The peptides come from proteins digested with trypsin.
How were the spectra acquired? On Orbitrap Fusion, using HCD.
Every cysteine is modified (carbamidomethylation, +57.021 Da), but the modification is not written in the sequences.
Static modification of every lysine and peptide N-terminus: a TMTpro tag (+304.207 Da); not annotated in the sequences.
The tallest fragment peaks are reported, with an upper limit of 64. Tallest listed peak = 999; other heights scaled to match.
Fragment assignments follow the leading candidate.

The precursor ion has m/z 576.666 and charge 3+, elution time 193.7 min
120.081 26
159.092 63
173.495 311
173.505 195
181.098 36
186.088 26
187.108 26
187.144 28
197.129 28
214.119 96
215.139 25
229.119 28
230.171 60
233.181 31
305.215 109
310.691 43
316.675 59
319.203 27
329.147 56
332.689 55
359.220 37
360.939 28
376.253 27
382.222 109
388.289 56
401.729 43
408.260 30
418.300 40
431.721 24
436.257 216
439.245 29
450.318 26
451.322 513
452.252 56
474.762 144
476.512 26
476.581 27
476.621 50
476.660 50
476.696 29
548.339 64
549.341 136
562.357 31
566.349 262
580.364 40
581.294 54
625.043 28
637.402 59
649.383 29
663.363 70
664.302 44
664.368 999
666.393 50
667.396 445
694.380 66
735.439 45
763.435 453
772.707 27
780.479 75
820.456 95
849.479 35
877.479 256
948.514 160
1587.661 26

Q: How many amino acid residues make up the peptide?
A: 10 residues in total.

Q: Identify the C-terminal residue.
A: The residue is lysine (K).

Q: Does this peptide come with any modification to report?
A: No, none.

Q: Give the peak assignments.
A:
451.322 → y1 +K
566.349 → y2 +D
667.396 → y3 +T
780.479 → y4 +L
436.257 → b1 +M
549.341 → b2 +I
664.368 → b3 +D
763.435 → b4 +V
877.479 → b5 +N
948.514 → b6 +A
548.339 → y2-18
649.383 → y3-18
408.260 → a1
735.439 → a4
849.479 → a5
186.088 → int(NA)
187.144 → int(LT-28)
197.129 → int(LT-18)
214.119 → int(VN)
215.139 → int(LT)
229.119 → int(ID)
329.147 → int(DVN)
305.215 → cleaved tag

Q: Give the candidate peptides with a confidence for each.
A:
* MIDVNALTDK (0.99)